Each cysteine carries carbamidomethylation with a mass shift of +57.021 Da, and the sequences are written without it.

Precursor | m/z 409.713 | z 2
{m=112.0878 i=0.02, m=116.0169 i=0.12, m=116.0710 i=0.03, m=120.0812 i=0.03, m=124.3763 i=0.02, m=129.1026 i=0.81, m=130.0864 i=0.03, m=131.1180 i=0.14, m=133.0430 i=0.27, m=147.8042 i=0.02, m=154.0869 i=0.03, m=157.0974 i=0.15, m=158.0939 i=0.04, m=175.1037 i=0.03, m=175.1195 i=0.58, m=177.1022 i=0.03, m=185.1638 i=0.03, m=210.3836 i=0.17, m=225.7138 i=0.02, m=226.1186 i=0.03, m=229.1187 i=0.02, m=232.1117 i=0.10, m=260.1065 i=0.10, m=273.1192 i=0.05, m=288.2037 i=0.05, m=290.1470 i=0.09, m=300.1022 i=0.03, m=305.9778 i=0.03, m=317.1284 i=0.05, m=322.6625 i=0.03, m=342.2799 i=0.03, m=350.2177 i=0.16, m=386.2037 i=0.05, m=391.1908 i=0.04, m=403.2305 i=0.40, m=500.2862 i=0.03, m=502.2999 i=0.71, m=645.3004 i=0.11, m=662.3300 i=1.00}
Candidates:
  GVCVLDR	99%
Matched intensity: 81% | Cleavages seen: 5 of 6 | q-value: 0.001 | Species: Clostridioides difficile | Observed mass: 817.411 Da | Residues whose order the peaks leave open: G1-V2
Fragment annotation:
- 175.1195: y1
- 290.1470: y2
- 403.2305: y3
- 502.2999: y4
- 662.3300: y5
- 157.0974: b2
- 317.1284: b3
- 158.0939: y1-17
- 273.1192: y2-17
- 386.2037: y3-17
- 645.3004: y5-17
- 322.6625: y5-18^2
- 129.1026: a2
- 229.1187: internal LD
- 232.1117: internal VC-28
- 260.1065: internal VC
- 112.0878: immonium R-17
- 133.0430: immonium C(cam)

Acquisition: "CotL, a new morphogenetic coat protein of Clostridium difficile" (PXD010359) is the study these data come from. The sample comes from Clostridioides difficile 630. The sample: strain: 630; material: spores; extract: total spore proteins, urea 8 M. The peptides result from digestion with trypsin. These are HCD spectra acquired on Q Exactive HF.